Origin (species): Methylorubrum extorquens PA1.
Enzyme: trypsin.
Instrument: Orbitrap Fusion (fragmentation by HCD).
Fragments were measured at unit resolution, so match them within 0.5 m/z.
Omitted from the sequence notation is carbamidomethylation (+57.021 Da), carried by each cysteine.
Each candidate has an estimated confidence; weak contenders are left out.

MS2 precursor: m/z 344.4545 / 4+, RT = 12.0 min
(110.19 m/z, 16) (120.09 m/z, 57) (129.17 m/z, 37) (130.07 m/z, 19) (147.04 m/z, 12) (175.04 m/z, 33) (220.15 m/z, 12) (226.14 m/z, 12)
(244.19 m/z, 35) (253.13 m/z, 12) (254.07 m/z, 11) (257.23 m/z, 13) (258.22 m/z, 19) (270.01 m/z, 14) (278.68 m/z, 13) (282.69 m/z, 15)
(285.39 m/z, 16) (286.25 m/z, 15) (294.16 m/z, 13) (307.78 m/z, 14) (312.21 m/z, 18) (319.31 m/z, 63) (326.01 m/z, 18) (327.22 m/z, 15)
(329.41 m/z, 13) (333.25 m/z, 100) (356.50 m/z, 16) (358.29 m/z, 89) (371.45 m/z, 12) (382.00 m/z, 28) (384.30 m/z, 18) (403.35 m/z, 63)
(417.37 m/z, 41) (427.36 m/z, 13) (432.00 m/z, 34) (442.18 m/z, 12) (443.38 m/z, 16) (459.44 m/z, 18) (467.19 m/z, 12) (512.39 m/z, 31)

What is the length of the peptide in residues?
13 residues.

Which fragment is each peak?
m/z 147.04: y_1 +K
m/z 244.19: y_2 +P
m/z 443.38: y_4 +AQ
m/z 333.25: b_6++
m/z 382.00: b_7++ +P
m/z 417.37: b_8++ +A
m/z 226.14: y_2-H2O
m/z 129.17: a_1 or y_1-H2O

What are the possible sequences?
RRPSPAPAVAQPK
Confidence: confident

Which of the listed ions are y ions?
y1, y2 and y4.

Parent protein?
SGNH hydrolase-type esterase domain-containing protein (TK0001_2453, A0A2N9ANZ5), residues 146 to 158 (not unique: other genes encoding it, 1).

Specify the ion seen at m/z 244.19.
The ion observed at m/z 244.19 is y_2. It represents the last 2 residues (PK), charge 1+.

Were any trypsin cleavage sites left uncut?
1; cleavage was missed after R1.